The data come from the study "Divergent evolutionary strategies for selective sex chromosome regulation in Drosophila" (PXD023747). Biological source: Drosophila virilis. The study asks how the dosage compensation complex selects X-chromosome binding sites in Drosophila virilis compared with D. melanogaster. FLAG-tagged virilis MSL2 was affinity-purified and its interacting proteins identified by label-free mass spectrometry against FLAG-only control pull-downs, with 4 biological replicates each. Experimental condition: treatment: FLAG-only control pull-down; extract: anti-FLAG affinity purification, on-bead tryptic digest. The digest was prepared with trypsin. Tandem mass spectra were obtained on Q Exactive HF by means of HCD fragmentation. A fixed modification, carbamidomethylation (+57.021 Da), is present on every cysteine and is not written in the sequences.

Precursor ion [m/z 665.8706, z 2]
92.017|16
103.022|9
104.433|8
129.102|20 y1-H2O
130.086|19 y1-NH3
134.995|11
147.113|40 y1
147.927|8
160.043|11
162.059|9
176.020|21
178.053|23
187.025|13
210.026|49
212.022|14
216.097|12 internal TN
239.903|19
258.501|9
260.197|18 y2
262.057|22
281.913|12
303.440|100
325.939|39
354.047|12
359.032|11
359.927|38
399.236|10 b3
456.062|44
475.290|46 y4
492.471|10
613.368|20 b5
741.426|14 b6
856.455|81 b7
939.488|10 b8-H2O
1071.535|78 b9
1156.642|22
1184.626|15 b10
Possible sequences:
- RLETLQDTNIK (near certain, 99%)
Calculated monoisotopic mass: 1329.7252 Da
Precursor mass error: +1.1 ppm
Intensity explained: 42%
Cleavages seen: 6 of 10
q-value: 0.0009
Organism: Drosophila virilis
Observed mass: 1329.727 Da
Residues the ladder does not order: R1-E3, T4-L5, T8-N9